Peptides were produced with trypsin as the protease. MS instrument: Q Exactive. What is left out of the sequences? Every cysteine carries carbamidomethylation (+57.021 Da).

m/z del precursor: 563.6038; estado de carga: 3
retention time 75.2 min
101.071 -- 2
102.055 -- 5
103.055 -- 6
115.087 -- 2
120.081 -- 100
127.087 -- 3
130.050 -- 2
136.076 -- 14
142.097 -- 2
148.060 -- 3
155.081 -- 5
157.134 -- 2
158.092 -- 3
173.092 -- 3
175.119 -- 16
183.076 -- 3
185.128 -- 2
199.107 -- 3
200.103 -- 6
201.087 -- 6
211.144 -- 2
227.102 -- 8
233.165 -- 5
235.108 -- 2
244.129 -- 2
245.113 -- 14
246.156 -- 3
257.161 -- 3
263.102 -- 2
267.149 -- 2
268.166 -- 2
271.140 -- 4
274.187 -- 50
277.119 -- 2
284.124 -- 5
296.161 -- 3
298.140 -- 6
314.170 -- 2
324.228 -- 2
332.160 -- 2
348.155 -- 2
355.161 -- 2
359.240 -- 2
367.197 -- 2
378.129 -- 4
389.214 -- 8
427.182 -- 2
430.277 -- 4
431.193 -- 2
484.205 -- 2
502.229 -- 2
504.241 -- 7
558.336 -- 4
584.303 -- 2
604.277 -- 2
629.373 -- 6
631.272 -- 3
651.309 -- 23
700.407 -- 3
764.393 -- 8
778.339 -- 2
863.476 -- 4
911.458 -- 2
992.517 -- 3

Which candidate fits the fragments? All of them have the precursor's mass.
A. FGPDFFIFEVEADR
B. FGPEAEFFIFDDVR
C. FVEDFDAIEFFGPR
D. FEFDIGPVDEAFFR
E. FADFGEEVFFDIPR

Answer: B (FGPEAEFFIFDDVR). Count the b and y ions that match: 1 for A, 11 for B, 1 for C, 2 for D and 1 for E.

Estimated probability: 99%
Explained peaks: 102.055: immonium E, 120.081: immonium F, 127.087: int(GP-CO), 155.081: int(GP), 158.092: y1-NH3, 173.092: int(EA-CO), 175.119: y1, 183.076: int(EA-H2O), 199.107: int(PE-CO), 201.087: int(EA), 227.102: int(PE), 235.108: int(FD-CO), 257.161: y2-NH3, 263.102: int(FD), 274.187: y2, 277.119: int(EF), 284.124: int(GPE), 298.140: int(PEA), 348.155: int(AEF), 355.161: int(GPEA), 378.129: int(FDD), 389.214: y3, 427.182: int(PEAE), 431.193: b4, 502.229: b5, 504.241: y4, 631.272: b6, 651.309: y5, 764.393: y6, 778.339: b7, 911.458: y7